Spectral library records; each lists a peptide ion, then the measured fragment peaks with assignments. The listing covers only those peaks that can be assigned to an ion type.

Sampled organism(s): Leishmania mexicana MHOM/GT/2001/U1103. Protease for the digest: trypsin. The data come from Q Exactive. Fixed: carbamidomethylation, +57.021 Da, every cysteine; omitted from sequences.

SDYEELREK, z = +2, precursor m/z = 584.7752
mz[84.045] = 8 Imm-E-18
mz[84.082] = 26 Imm-K-17
mz[86.097] = 33 Imm-L/I
mz[102.055] = 9 Imm-E
mz[129.102] = 30 y1-18
mz[130.086] = 10 y1-17
mz[136.076] = 100 Imm-Y
mz[147.113] = 15 y1
mz[175.071] = 12 a2
mz[203.067] = 12 b2
mz[258.146] = 2 y2-18
mz[265.118] = 10 internal-YE-28
mz[293.113] = 7 internal-YE
mz[366.128] = 1 b3
mz[432.257] = 5 y3
mz[483.749] = 8 y7^2
mz[545.342] = 18 y4
mz[656.372] = 2 y5-18
mz[674.381] = 26 y5
mz[785.414] = 6 y6-18
mz[803.427] = 27 y6
mz[966.487] = 14 y7
Certainty: very high